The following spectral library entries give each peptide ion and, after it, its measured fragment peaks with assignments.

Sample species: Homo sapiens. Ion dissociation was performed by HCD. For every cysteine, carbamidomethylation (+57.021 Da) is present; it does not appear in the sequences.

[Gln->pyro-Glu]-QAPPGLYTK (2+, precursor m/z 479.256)
115.087 [3]
120.081 [23]
129.102 [27] y1-H2O
130.086 [15] y1-NH3
136.076 [9] immonium Y
143.081 [3]
147.113 [25] y1
155.081 [22] a2
171.112 [3] int(GL)
173.128 [46]
183.074 [4] b2
183.149 [5]
197.092 [2]
199.108 [5]
199.181 [20]
201.123 [38]
211.144 [5]
215.139 [10]
227.103 [7]
227.175 [8]
230.150 [5] y2-H2O
240.170 [3]
243.133 [5]
244.165 [29]
248.161 [14] y2
252.134 [5] a3
268.166 [14] int(PGL)
280.129 [16] b3
320.679 [5]
326.171 [3]
337.223 [5]
339.694 [24] y6 2+
365.219 [3] int(PPGL)
378.738 [5]
388.221 [67] y7 2+
403.235 [7]
411.222 [16] y3
413.202 [16]
431.227 [9] int(PGLY)
433.727 [8]
434.208 [7] b5
500.286 [3]
514.268 [8]
524.307 [3] y4
528.279 [6] int(PPGLY)
532.274 [5] int(PGLYT)
540.792 [3]
581.328 [21] y5
596.306 [5]
605.319 [11]
611.318 [3]
647.333 [6]
656.358 [14]
657.363 [27]
660.371 [6] y6-H2O
661.858 [5]
662.362 [5]
678.381 [100] y6
731.387 [5]
756.450 [6]
775.435 [10] y7
844.488 [4]
849.409 [2]
866.446 [3]
Reliability: confident

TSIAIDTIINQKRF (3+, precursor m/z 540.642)
110.072 [4]
116.071 [10]
120.081 [10] immonium F
129.102 [15]
136.077 [8]
143.081 [9]
157.133 [44] int(IA-CO)
161.092 [48] a2
166.085 [7] y1
171.076 [8] b2-H2O
173.128 [31] int(SI-CO)
183.110 [4] int(SI-H2O)
185.128 [35] int(IA)
189.087 [46] b2
197.129 [4]
201.123 [15] int(SI)
217.082 [6] int(DT)
229.118 [9] int(ID)
263.141 [4]
272.161 [11] int(SIA)
284.161 [28] b3-H2O
300.154 [15] int(AID)
302.172 [9] b3
312.155 [11] int(IDT-H2O)
317.499 [4]
322.189 [10] y2
330.166 [14] int(IDT)
373.208 [9] b4
383.194 [13]
401.202 [22] int(AIDT)
403.239 [10] y6 2+
443.252 [6] int(IDTI)
450.284 [6] y3
459.778 [9] y7 2+
496.275 [11]
502.274 [8]
510.302 [27] y8 2+
514.290 [8]
529.289 [4]
534.297 [5]
558.815 [5] y9-H2O 2+
567.816 [51] y9 2+
578.340 [9] y4
586.345 [5]
624.357 [52] y10 2+
650.876 [6] y11-H2O 2+
651.369 [4] y11-NH3 2+
658.402 [6]
659.877 [78] y11 2+
671.385 [4]
675.364 [11]
692.382 [66] y5
716.416 [17] y12 2+
759.926 [5] y13 2+
788.454 [5]
805.467 [100] y6
918.549 [28] y7
1002.572 [4] y8-NH3
1019.599 [38] y8
1117.589 [7] y9-NH3
1134.622 [74] y9
1247.722 [11]
1248.709 [8]
1318.732 [9] y11
Reliability: confident

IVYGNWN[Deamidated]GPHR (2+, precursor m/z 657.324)
110.072 [6] immonium H
120.081 [21]
129.102 [25]
130.086 [3]
136.076 [55] immonium Y
147.113 [5]
159.092 [5] immonium W
171.076 [5]
171.114 [3]
173.128 [12]
175.119 [35] y1
185.165 [74] a2
193.097 [4] int(YG-CO)
207.112 [10]
213.160 [40] b2
219.080 [9]
221.093 [5] int(YG)
235.107 [6]
235.144 [4] int(VY-CO)
243.110 [6]
247.075 [5]
260.197 [4]
263.139 [3] int(VY)
272.172 [4]
284.198 [4]
335.135 [11] int(YGN)
394.144 [4]
397.283 [12]
409.231 [5] y3
418.241 [5]
423.198 [4]
441.206 [4] y7 2+
461.202 [4] y8-NH3 2+
466.252 [73] y4
469.716 [6] y8 2+
494.297 [5]
542.737 [15] y9-NH3 2+
551.248 [40] y9 2+
555.721 [4]
581.282 [30] y5
593.244 [17]
600.777 [5] y10 2+
626.352 [5]
640.376 [13]
641.362 [11]
648.287 [5]
648.791 [11]
661.323 [33]
760.400 [6]
767.364 [12] y6
839.396 [4]
847.427 [14]
881.401 [17] y7
918.463 [13]
919.473 [15]
920.416 [3]
921.404 [5] y8-NH3
938.418 [52] y8
966.475 [5]
1084.447 [5]
1100.514 [6]
1101.487 [100] y9
1103.511 [3]
1200.557 [5] y10
Reliability: confident

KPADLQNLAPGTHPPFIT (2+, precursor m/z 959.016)
129.102 [7]
175.118 [5]
195.112 [3] int(PP)
197.128 [3]
217.133 [3] int(PF-CO)
226.154 [7] b2
233.149 [3] y2
245.128 [13] int(PF)
279.180 [5] b3-H2O
284.124 [14] int(PAD)
297.191 [6] b3
342.128 [3]
342.181 [16] int(PPF)
358.212 [7] int(PFI)
361.165 [3]
365.192 [3]
373.385 [3]
393.187 [8] int(PGTH)
397.207 [7] int(PADL)
412.219 [8] b4
427.270 [14]
455.264 [21] int(PPFI)
473.274 [3]
477.270 [9] y4
494.276 [3]
513.322 [3]
525.266 [3] int(PADLQ)
530.302 [8]
556.311 [5] y5-H2O
574.323 [100] y5
589.281 [6]
622.284 [3]
639.313 [3]
653.358 [6] b6
665.608 [3]
675.520 [4]
693.372 [3] y6-H2O
711.378 [4] y6
752.387 [4]
767.406 [5] b7
797.394 [6]
823.430 [7]
828.945 [3]
829.375 [4]
829.447 [5]
880.488 [10] b8
885.112 [3]
899.483 [7] b17 2+
927.494 [4]
951.522 [20] b9
963.831 [3]
966.500 [22] y9
1037.535 [5] y10
1099.719 [3]
1189.240 [3]
1206.647 [5] b12
1233.281 [3]
1274.600 [3]
1296.160 [3]
1343.701 [19] b13
1420.831 [3]
1440.029 [4]
1505.792 [3] y14
1727.866 [3]
Reliability: confident